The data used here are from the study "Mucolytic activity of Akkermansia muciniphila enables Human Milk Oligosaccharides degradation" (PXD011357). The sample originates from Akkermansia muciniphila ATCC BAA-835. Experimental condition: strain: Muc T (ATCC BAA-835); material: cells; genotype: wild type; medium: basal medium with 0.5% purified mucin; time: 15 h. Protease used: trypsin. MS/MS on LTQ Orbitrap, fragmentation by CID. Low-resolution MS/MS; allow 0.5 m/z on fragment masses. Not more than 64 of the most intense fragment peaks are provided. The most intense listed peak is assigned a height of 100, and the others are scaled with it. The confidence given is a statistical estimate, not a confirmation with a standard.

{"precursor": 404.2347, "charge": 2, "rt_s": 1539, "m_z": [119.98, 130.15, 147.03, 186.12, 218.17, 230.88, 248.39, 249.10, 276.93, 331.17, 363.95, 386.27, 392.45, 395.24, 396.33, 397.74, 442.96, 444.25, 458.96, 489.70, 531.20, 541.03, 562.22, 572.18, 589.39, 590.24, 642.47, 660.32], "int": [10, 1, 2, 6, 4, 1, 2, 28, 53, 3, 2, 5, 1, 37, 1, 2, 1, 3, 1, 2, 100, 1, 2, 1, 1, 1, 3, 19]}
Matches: {"FESLLAK": "99%"}
Theoretical neutral mass: 806.4538 Da | Error: +1.3 ppm | Matched intensity: 85% | From protein: Methylmalonyl-CoA mutase (Amuc_1984, B2UNS9) | Protein's organism: Akkermansia muciniphila | Precursor neutral mass: 806.455 Da
Fragment matches:
147.03  y1
218.17  y2
249.10  a2
276.93  b2
331.17  y3
363.95  b3
395.24  parent-18^2+
444.25  y4
531.20  y5
660.32  y6